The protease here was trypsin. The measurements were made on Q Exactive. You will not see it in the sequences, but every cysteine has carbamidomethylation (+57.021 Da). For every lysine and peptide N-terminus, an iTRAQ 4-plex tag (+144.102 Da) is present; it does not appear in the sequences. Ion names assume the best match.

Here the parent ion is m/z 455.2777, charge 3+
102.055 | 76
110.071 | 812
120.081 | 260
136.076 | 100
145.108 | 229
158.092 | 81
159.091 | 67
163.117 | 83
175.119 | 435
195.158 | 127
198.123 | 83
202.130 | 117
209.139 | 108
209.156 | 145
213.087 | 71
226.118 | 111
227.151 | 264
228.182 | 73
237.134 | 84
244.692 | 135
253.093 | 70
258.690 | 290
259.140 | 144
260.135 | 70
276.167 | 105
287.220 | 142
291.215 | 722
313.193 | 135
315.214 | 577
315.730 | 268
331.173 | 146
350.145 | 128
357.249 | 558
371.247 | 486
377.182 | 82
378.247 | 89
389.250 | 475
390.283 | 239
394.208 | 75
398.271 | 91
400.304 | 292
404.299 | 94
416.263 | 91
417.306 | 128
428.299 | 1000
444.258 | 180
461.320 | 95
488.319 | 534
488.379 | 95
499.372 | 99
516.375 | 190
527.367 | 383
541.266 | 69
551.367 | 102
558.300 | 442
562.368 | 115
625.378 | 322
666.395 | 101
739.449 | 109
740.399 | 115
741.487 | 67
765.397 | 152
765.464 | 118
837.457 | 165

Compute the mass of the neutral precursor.
1362.811 Da, found by subtracting 1.00728 from the m/z and multiplying the difference by 3.

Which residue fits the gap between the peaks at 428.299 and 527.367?
Gap of 99.068 observed, consistent with residue mass 99.068 for valine (V).

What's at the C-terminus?
That is arginine (R).

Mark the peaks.
y1 +R	175.119
y2 +T	276.167
y3 +I	389.250
y4 +V	488.319
y5 +H	625.378
y5++	313.193
y6 +D	740.399
y7 +P	837.457
b1 +G	202.130
b2 +L	315.214
b3 +L	428.299
b4 +V	527.367
b6 +PD	739.449
y1-NH3	158.092
y2-NH3	259.140
a2	287.220
a3	400.304
a4	499.372
HV-CO internal	209.139
PD internal	213.087
HV internal	237.134
DH internal	253.093
PDH internal	350.145
imm(H)	110.071
intact tag	145.108

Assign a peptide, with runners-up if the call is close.
GLLVPDHVITR
Confidence: 99%